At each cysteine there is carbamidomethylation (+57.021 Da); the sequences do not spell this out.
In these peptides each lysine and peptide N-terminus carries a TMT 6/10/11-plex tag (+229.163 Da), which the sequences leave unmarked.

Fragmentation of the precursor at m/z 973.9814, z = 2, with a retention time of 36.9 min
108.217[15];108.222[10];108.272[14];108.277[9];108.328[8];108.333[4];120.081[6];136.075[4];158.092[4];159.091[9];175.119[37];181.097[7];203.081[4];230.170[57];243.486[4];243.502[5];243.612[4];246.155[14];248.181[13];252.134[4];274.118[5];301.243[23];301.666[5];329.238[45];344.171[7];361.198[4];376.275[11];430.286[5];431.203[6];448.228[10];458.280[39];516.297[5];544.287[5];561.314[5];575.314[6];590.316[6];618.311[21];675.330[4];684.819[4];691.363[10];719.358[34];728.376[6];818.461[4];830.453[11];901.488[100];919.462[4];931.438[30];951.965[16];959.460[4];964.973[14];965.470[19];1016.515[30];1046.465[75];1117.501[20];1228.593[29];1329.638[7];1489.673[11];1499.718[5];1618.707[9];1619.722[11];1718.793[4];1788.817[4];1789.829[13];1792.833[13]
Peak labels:
175.119	y1
361.198	y2
448.228	y3
561.314	y4
830.453	y7
901.488	y8
1016.515	y9
1228.593	y11
1329.638	y12
1489.673	y13
1618.707	y14
329.238	b1
458.280	b2
618.311	b3
719.358	b4
931.438	b6
1046.465	b7
1117.501	b8
1499.718	b12
158.092	y1-NH3
344.171	y2-NH3
431.203	y3-NH3
544.287	y4-NH3
301.243	a1
430.286	a2
590.316	a3
691.363	a4
964.973	p-H2O++
965.470	p-NH3++
274.118	internal-SW
159.091	imm. W
230.170	tag ion
1619.722	y14 13C
First choice: VECTPDDAPTALSWR
How sure: confident
Close rivals: none
PTMs: only the fixed ones; Molecular formula: C81[13C]4H132N21[15N]O28S; Calculated mass: 1945.9407 Da; Intensity explained: 75%; Organism: Oceanidesulfovibrio marinus; Observed mass: 1945.948 Da; Residues the ladder does not order: P5-D6, P9-A11

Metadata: The sample was taken from Oceanidesulfovibrio marinus. Conditions of this sample: run type: fraction series; strain: CS1; material: cells. Enzyme used for proteolysis: trypsin. These are HCD spectra acquired on Q Exactive Plus.